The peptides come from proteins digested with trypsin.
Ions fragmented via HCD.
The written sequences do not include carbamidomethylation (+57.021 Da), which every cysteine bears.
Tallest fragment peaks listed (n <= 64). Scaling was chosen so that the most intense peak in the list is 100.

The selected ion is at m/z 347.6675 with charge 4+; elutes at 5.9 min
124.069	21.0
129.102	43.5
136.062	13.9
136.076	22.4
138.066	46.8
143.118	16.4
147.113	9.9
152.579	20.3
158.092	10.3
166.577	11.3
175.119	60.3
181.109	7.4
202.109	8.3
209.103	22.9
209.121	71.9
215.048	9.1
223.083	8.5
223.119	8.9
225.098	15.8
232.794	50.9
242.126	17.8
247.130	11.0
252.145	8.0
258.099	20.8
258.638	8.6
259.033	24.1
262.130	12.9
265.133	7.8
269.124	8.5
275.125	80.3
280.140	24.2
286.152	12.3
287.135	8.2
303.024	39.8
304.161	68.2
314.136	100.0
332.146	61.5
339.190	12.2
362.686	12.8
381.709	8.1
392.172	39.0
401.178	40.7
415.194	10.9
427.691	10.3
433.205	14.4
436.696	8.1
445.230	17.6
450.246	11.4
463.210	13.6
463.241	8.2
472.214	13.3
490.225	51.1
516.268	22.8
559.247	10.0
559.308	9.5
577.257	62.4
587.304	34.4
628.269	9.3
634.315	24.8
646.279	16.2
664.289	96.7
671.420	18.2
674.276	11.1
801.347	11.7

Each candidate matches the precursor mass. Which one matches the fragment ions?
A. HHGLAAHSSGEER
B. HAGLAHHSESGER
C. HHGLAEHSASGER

A, that is, HHGLAAHSSGEER. The matched b and y ions number 21 for A, 11 for B and 12 for C.

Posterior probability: 99%
Marked peaks:
y1: 175.119
y2: 304.161
y3: 433.205
y4: 490.225
y5: 577.257
y6: 664.289
y7: 801.347
y7²⁺: 401.178
y8²⁺: 436.696
y9²⁺: 472.214
b2: 275.125
b2²⁺: 138.066
b3: 332.146
b3²⁺: 166.577
b4: 445.230
b4²⁺: 223.119
b5: 516.268
b5²⁺: 258.638
b6: 587.304
b7²⁺: 362.686
b7³⁺: 242.126
y1-NH3: 158.092
y2-H2O: 286.152
y2-NH3: 287.135
y3-H2O: 415.194
y5-H2O: 559.247
y6-H2O: 646.279
y7-H2O²⁺: 392.172
y8-H2O²⁺: 427.691
y9-H2O²⁺: 463.210
b3-H2O: 314.136
a2: 247.130
a6: 559.308
AH-CO internal: 181.109
AH internal: 209.103
HS internal: 225.098
AAH internal: 280.140